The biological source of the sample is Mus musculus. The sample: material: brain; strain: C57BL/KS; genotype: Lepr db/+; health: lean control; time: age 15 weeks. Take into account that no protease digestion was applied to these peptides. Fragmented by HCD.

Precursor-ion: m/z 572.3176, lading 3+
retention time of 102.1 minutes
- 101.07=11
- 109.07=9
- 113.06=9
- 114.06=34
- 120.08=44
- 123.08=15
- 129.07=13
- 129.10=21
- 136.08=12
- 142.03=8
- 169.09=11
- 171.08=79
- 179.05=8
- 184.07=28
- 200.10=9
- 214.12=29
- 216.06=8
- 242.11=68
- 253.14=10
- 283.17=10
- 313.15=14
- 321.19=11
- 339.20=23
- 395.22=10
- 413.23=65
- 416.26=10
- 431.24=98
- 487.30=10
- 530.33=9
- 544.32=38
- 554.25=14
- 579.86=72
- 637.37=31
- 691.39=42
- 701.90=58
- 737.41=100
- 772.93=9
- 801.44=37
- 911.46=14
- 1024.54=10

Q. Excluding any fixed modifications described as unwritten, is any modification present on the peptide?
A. Yes. To be listed: acetylation on the N-terminus.

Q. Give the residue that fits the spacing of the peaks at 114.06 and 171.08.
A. The spacing of 57.02 matches glycine (G), whose residue mass is 57.02.

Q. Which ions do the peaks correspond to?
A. 416.26: y4 | 487.30: y5 | 544.32: y6 | 691.39: y7 | 530.33: y10(2+) | 579.86: y11(2+) | 637.37: y12(2+) | 701.90: y13(2+) | 737.41: y14(2+) | 772.93: y15(2+) | 801.44: y16(2+) | 114.06: b1 | 171.08: b2 | 242.11: b3 | 313.15: b4 | 911.46: b9 | 1024.54: b10 | 214.12: a3 | 101.07: internal GA-CO | 129.07: internal GA | 200.10: internal GAA | 120.08: F immonium

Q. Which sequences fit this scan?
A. [+42.0106]-AGAAEDVRVLFGAAVRA (very strong)